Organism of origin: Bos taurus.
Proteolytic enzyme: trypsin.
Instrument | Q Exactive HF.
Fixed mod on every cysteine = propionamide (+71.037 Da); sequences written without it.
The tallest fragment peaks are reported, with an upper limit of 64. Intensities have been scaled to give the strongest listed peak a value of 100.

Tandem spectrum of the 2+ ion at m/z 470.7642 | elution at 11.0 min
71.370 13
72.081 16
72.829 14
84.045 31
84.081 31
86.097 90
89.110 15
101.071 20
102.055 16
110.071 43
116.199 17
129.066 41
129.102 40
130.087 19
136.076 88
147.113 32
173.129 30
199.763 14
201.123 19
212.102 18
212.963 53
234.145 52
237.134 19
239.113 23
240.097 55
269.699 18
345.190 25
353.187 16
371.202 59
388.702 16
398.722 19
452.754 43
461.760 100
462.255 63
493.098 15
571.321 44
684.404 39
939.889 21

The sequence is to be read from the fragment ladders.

Taking the precursor at m/z 470.7642 with its charge of 2+, we get a neutral mass of 939.514 Da.

In the y series, reading runs from the C-terminus and begins at water plus a proton (19.018):
y1 147.113: +128.095 = K
y2 234.145: +87.032 = S
y3 371.202: +137.057 = H
y5 571.321: +200.119 = a gap that fits L/I + S, or T + V (order open)
y6 684.404: +113.083 = L/I
From: last y ion; to: whole peptide (MH+); difference: 256.12 = a mass that would fit Q + Q

So far the sequence reads (256.12 Da)L(200.119 Da)HSK, with masses in place of the unread parts. I and L are not distinguished.

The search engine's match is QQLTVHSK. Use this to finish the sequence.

256.12 = QQ (calculated 256.117)
200.119 = TV (calculated 200.116)
Peptide mass: 939.514 Da (calculated).

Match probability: 99%
Ions assigned:
| m/z | ion |
|---|---|
| 72.081 | immonium V |
| 84.045 | immonium Q-NH3 |
| 84.081 | immonium K-NH3 |
| 86.097 | immonium L/I |
| 101.071 | a1 |
| 110.071 | immonium H |
| 129.102 | y1-H2O |
| 130.087 | y1-NH3 |
| 147.113 | y1 |
| 173.129 | internal-TV-CO |
| 201.123 | internal-TV |
| 234.145 | y2 |
| 237.134 | internal-VH |
| 239.113 | b2-H2O |
| 240.097 | b2-NH3 |
| 345.190 | b6-H2O^2 |
| 371.202 | y3 |
| 388.702 | b7-H2O^2 |
| 461.760 | prec-H2O^2 |
| 462.255 | prec-NH3^2 |
| 571.321 | y5 |
| 684.404 | y6 |